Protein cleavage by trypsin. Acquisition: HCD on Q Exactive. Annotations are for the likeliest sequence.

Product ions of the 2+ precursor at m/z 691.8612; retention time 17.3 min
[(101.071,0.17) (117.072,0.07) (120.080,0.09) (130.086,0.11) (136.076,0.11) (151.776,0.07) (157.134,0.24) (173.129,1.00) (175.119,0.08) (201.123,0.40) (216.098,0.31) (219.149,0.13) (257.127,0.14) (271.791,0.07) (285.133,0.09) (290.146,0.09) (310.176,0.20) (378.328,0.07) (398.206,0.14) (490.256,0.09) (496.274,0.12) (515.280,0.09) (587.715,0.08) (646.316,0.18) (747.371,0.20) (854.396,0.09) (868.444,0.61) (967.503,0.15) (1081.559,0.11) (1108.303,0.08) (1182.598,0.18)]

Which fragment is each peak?
130.086 is y1-NH3 | 136.076 is Imm-Y | 173.129 is a2 | 201.123 is b2 | 216.098 is internal-TN | 310.176 is y2 | 398.206 is b4-H2O | 496.274 is y4 | 515.280 is b5 | 868.444 is y8 | 967.503 is y9 | 1081.559 is y10 | 1182.598 is y11

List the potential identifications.
TVTNVGTVDSVYK [99%]